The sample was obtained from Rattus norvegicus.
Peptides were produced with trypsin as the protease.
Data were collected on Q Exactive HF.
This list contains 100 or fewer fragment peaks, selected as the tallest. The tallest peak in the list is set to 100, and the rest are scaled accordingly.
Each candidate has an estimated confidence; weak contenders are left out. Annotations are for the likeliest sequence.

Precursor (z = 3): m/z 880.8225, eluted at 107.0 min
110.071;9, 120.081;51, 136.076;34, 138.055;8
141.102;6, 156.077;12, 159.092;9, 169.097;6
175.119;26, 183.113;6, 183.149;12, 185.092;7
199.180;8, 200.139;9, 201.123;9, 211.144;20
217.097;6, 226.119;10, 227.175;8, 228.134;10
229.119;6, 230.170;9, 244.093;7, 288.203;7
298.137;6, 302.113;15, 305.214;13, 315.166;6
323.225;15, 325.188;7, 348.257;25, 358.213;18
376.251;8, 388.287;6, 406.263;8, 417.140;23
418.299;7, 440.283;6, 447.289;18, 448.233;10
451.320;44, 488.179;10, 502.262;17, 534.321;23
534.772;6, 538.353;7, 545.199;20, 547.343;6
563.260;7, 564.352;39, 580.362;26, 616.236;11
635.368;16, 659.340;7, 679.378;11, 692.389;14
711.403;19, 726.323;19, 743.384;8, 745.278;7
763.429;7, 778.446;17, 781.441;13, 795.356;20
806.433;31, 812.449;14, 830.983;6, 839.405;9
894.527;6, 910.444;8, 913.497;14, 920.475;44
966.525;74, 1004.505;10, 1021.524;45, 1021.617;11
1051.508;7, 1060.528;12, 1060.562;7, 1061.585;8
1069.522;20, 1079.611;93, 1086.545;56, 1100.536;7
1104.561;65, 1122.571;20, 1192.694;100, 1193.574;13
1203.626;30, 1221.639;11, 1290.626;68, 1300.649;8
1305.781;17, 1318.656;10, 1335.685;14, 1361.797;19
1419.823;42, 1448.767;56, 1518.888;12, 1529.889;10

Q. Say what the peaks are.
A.
y1 +R 175.119
y2 +L 288.203
y4 +YL 564.352
y5 +D 679.378
y6 +V 778.446
y8 +ST 966.525
y9 +I 1079.611
y10 +I 1192.694
y11 +I 1305.781
y12 +N 1419.823
y13 +V 1518.888
b1 +(tmtpro)-T 406.263
b2 +Q 534.321
b3 +T 635.368
b4 +G 692.389
b5 +N 806.433
b6 +N 920.475
b7 +T 1021.524
b8 +T 1122.571
b9 +V 1221.639
b10 +N 1335.685
b11 +I 1448.767
b7-17 1004.505
b8-18 1104.561
b9-18 1203.626
b10-17 1318.656
int TV-18 183.113
int II-28 199.180
int NI-28 200.139
int TV 201.123
int II 227.175
int NI 228.134
int TVN 315.166
immonium Y 136.076
tag ion 305.214

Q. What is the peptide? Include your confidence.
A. (tmtpro)-TQTGNNTTVNIIISTVDYLLR
Confidence: 99%

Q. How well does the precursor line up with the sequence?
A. From the calculated m/z, 880.8224, an error of +0.1 ppm follows.

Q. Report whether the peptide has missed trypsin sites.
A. No missed sites.

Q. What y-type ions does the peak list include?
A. y1, y2, y4, y5, y6, y8, y9, y10, y11, y12 and y13.

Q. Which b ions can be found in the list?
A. b1, b2, b3, b4, b5, b6, b7, b8, b9, b10 and b11.